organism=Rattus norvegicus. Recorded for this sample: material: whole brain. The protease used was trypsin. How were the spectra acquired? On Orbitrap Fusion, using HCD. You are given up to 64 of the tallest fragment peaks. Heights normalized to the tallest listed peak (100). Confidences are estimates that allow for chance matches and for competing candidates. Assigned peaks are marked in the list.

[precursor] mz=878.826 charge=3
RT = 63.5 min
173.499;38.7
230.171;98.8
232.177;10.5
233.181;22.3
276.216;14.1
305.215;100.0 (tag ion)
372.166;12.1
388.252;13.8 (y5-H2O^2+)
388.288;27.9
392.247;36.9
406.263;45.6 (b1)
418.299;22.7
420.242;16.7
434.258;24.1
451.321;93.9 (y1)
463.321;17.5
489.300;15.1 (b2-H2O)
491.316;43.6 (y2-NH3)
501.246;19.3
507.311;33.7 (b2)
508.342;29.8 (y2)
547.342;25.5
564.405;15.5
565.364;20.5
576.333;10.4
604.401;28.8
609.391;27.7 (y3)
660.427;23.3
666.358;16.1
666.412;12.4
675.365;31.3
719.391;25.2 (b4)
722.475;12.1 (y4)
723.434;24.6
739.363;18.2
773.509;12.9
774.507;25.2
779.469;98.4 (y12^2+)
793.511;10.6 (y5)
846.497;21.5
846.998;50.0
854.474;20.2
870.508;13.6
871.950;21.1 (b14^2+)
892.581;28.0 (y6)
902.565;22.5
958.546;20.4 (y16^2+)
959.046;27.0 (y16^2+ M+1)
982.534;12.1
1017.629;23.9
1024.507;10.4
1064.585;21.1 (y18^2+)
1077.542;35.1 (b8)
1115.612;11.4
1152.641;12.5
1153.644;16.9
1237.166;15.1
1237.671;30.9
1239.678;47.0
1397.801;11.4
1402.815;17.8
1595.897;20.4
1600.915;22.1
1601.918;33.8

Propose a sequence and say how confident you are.
(+304.21)-TTPDGSVDSRPLPDVALTGK(+304.21)
Confidence in the match: confident